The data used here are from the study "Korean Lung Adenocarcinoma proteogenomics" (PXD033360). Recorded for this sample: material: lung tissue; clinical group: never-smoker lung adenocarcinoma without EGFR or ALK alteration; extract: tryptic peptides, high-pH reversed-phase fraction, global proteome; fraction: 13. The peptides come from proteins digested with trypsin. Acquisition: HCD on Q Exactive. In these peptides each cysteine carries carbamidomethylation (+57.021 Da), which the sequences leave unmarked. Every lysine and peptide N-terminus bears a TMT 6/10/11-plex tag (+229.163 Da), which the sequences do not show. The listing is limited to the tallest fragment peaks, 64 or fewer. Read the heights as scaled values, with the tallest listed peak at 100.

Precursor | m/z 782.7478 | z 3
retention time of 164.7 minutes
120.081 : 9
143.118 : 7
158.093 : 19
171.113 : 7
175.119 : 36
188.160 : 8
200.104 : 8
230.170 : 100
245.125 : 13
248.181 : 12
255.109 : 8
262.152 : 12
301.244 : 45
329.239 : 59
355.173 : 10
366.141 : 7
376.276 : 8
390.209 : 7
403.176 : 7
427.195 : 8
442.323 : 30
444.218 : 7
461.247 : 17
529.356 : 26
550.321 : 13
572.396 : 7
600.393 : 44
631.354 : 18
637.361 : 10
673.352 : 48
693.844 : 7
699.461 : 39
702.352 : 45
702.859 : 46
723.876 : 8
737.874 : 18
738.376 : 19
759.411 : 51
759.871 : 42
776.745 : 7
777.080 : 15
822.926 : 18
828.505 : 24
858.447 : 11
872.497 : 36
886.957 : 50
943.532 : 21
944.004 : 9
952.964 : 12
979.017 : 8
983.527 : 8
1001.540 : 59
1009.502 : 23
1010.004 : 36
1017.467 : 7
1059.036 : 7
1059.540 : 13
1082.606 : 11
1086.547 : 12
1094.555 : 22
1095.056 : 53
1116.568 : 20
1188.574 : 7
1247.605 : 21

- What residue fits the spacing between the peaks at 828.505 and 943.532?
  The spacing comes out at 115.027. That corresponds to aspartate (D), residue mass 115.027.

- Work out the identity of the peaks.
  - 175.119: y1 +R
- 262.152: y2 +S
- 390.209: y3 +Q
- 461.247: y4 +A
- 631.354: y6 +GI
- 759.411: y8 +GA
- 872.497: y9 +L
- 1001.540: y10 +E
- 1116.568: y11 +D
- 1247.605: y12 +M
- 702.352: y13++ +R
- 759.871: y14++ +D
- 952.964: y18++
- 1009.502: y19++ +L
- 329.239: b1 +V
- 442.323: b2 +L
- 529.356: b3 +S
- 600.393: b4 +A
- 699.461: b5 +V
- 828.505: b6 +E
- 943.532: b7 +D
- 550.321: b8++ +R
- 673.352: b10++ +MD
- 737.874: b11++ +E
- 822.926: b13++ +LG
- 858.447: b14++ +A
- 886.957: b15++ +G
- 979.017: b17++ +IA
- 158.093: y1-NH3
- 245.125: y2-NH3
- 444.218: y4-NH3
- 983.527: y10-H2O
- 693.844: y13-NH3++
- 1082.606: b8-NH3
- 301.244: a1
- 572.396: a4
- 776.745: p-H2O+++
- 777.080: p-NH3+++
- 143.118: internal AV-CO
- 171.113: internal AV
- 200.104: internal AQ
- 403.176: internal DRM
- 230.170: tag ion
- 702.859: y13++ 13C
- 738.376: b11++ 13C
- 1010.004: y19++ 13C

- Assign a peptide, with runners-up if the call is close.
  VLSAVEDRMDELGAGIAQSR - almost certain, 99%

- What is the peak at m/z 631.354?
  m/z 631.354 = y6; the last 6 residues (GIAQSR), charge 1+.

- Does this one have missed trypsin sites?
  1 found, after R8.